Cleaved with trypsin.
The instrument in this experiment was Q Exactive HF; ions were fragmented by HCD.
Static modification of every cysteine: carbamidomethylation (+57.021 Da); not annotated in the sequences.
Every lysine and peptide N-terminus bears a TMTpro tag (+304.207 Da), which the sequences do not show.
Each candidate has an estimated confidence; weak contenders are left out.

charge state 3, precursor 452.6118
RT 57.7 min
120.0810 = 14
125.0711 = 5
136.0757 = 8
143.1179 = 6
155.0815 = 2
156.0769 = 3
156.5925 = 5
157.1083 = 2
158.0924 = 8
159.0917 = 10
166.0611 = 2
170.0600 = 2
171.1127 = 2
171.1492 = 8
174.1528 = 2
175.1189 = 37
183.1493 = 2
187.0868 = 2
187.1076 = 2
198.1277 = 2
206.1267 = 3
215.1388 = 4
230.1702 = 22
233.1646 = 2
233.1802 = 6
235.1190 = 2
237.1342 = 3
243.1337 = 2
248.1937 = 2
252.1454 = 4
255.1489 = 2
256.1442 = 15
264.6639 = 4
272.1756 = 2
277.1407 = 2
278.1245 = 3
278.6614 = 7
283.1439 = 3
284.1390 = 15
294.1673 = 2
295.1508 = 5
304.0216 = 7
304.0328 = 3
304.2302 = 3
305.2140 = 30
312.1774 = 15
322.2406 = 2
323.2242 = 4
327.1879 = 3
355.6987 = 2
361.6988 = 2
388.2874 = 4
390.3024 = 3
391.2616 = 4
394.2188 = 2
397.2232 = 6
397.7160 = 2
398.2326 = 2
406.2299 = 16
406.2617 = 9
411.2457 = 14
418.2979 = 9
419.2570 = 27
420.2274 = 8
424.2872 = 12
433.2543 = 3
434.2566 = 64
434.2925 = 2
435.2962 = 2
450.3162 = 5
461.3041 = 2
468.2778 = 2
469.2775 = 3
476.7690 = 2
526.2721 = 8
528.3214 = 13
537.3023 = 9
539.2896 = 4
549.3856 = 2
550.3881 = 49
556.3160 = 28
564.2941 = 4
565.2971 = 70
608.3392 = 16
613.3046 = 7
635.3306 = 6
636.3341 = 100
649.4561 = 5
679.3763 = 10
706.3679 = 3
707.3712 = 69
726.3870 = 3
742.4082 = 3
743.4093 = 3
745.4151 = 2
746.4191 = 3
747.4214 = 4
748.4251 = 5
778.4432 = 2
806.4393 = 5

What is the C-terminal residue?
The residue is lysine (K).

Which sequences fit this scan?
  EMAAVVK - 0.90

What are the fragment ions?
143.1179 internal AV-CO
171.1127 internal AV
305.2140 tag ion
406.2617 a1
434.2566 b1
434.2925 y1-NH3
537.3023 a2
550.3881 y2
565.2971 b2
608.3392 a3
636.3341 b3
649.4561 y3
679.3763 a4
707.3712 b4
778.4432 a5
806.4393 b5
Likely co-fragmented peptide: NHPWLELSDVHR, 4+, precursor 452.49. Ions: y1 175.1189, y2 312.1774, y3 411.2457, y4 526.2721, b2 556.3160, y5 613.3046, y6 726.3870